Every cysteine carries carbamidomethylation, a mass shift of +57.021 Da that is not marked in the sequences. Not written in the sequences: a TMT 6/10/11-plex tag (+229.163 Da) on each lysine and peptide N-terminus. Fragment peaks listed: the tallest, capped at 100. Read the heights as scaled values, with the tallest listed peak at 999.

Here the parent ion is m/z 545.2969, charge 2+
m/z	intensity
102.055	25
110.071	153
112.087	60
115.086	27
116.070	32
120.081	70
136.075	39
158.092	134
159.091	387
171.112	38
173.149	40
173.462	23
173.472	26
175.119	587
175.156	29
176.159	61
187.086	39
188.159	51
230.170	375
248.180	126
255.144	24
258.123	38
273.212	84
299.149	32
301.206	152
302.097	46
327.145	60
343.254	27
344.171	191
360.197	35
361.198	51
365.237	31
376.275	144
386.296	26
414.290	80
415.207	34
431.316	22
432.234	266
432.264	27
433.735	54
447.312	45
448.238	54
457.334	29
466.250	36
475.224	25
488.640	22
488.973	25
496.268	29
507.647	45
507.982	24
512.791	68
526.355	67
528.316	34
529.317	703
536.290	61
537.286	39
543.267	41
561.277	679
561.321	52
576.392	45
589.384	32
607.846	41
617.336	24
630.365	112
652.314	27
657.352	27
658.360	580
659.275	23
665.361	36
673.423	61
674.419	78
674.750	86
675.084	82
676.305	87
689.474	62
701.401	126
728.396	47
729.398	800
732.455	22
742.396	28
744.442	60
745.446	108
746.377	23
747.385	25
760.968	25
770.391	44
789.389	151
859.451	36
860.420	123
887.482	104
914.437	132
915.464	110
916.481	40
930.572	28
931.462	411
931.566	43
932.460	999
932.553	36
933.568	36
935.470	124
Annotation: y1 175.119; y2 361.198; y3 432.234; y4 561.277; y5 676.305; y6 789.389; b1 301.206; b2 414.290; b3 529.317; b4 658.360; b5 729.398; y1-NH3 158.092; y2-NH3 344.171; y3-NH3 415.207; y4-H2O 543.267; y5-NH3 659.275; a1 273.212; a2 386.296; a4 630.365; a5 701.401; precursor-H2O 2+ 536.290; internal AW 258.123; imm E 102.055; imm R-NH3 112.087; imm W 159.091; cleaved tag 230.170
Peptide: ALDEAWR [very high]
Molecular formula: C46[13C]4H77N12[15N]O14
Mass error: -2.3 ppm
Bonds covered: 6 of 6
Protein match: NADP-dependent oxidoreductase domain-containing protein (CTHT_0042070, G0SAF3)
Organism: Chaetomium thermophilum
Neutral mass: 1088.579 Da
Residues whose order the peaks leave open: none

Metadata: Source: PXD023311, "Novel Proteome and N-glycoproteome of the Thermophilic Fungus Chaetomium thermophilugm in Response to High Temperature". Source organism: Thermochaetoides thermophila. Recorded for this sample: strain: CGMCC 3.17990; material: mycelium; medium: CCM medium; time: 3 days growth; temperature: 30, 50 and 55 °C mixed in one TMT set; fraction: 12. The peptides result from digestion with trypsin. MS instrument: Q Exactive Plus | fragmentation: HCD.